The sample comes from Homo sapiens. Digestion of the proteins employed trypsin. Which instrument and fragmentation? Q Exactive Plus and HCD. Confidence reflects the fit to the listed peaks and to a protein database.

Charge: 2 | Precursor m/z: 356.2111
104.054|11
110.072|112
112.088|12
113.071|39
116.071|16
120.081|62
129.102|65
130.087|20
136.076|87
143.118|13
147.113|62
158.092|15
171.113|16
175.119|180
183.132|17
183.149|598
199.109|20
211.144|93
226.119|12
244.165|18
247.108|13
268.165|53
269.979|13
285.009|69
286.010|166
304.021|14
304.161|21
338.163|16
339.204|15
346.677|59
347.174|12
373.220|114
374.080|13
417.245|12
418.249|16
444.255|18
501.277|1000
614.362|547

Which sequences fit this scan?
{"PLGAPTR": "98%"}

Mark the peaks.
175.12 (y1), 373.22 (y3), 444.26 (y4), 501.28 (y5), 614.36 (y6), 211.14 (b2), 268.17 (b3), 339.20 (b4), 158.09 (y1-NH3), 418.25 (b5-H2O), 183.15 (a2), 143.12 (int(LG-CO)), 171.11 (int(LG)), 199.11 (int(PT)), 226.12 (int(GAP)), 112.09 (imm. R-NH3)

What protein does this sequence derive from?
Laminin subunit alpha-5 (LAMA5, O15230), residues 3500 to 3506.